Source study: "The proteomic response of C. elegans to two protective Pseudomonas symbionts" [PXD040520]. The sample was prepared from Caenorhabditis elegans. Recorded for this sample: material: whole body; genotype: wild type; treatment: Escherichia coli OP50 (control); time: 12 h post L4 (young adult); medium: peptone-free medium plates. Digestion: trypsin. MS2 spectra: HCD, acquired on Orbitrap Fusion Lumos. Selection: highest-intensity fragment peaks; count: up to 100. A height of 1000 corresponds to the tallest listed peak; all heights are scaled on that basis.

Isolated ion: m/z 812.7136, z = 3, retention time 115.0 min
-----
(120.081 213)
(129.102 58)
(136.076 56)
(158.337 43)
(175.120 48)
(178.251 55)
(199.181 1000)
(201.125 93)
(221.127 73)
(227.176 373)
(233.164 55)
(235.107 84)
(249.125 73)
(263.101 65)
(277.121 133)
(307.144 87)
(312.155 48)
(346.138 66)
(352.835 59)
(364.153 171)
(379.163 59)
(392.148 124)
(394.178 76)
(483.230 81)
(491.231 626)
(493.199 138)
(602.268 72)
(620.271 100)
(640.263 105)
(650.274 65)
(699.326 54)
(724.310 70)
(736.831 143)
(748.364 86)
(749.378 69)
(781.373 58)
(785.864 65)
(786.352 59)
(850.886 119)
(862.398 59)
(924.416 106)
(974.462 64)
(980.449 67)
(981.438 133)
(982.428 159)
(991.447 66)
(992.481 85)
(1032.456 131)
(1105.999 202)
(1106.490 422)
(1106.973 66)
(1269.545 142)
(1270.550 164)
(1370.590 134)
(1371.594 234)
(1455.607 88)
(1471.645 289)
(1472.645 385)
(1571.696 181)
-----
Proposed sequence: IIFTDFEVTTYDENKEPSC[+57.0215]K (confidence 0.99)
PTMs: carbamidomethylation on C19 | Elemental formula: C108H162N24O38S | Calculated monoisotopic mass: 2435.1203 Da | Mass error: -0.5 ppm | Bond coverage: 14 of 19 | Taxon: Caenorhabditis elegans | Observed mass: 2435.119 Da
Explained peaks: 307.144 y2 +C[+57.0215]K | 394.178 y3 +S | 491.231 y4 +P | 620.271 y5 +E | 748.364 y6 +K | 862.398 y7 +N | 991.447 y8 +E | 1106.490 y9 +D | 1269.545 y10 +Y | 1370.590 y11 +T | 1471.645 y12 +T | 785.864 y13²⁺ +V | 981.438 y16²⁺ +DFE | 227.176 b2 +II | 129.102 y1-H2O | 602.268 y5-H2O | 199.181 a2 | 201.125 int(VT) | 221.127 int(FT-CO) | 235.107 int(DF-CO) | 249.125 int(FT) | 263.101 int(DF) | 277.121 int(FE) | 346.138 int(FTD-H2O) | 364.153 int(FTD) | 392.148 int(DFE) | 120.081 Imm-F | 136.076 Imm-Y | 1270.550 y10 isotope | 1472.645 y12 isotope